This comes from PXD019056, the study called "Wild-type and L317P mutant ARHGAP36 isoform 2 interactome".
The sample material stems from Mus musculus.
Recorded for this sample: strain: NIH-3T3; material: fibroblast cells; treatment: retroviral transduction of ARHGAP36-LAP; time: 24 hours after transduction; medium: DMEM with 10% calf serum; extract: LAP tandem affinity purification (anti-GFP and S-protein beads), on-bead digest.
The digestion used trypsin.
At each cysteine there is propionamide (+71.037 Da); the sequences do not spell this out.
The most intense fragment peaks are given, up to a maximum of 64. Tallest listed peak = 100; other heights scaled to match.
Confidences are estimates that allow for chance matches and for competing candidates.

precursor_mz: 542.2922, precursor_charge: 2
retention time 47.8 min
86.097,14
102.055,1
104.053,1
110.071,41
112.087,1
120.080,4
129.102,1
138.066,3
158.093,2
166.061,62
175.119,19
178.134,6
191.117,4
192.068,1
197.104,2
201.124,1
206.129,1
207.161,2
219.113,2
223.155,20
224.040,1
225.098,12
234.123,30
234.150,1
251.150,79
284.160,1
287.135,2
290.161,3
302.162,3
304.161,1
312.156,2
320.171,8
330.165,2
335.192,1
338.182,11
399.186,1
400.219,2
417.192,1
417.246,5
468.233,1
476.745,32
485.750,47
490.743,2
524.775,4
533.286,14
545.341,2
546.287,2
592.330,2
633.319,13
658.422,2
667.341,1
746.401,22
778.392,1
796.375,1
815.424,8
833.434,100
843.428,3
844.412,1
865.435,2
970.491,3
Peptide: IHSLSELER
Estimated probability: 0.99
Other possibilities: nothing close
PTMs: none
Formula: C46H78N14O16
Theoretical neutral mass: 1082.5720 Da
Matched intensity: 75%
Bond coverage: 8 of 8
From protein: Rho GTPase-activating protein 36 (Arhgap36, B1AUC7)
Position in protein: 40-48
Labelled peaks: y7 = 833.434, b2 = 251.150, y8(2+) = 485.750, H immonium = 110.071, y8-18(2+) = 476.745, y6 = 746.401, a2 = 223.155, y1 = 175.119, parent-18(2+) = 533.286, L/I immonium = 86.097, y5 = 633.319, internal-HS = 225.098, b3 = 338.182, y7-18 = 815.424, b3-18 = 320.171, y3 = 417.246, y8 = 970.491, internal-LSE-18 = 312.156, y4 = 546.287, y1-17 = 158.093, y3-17 = 400.219, y2-17 = 287.135, internal-HS-28 = 197.104, internal-LSE = 330.165, R-17 immonium = 112.087, y2 = 304.161, internal-SL = 201.124, E immonium = 102.055, b6 = 667.341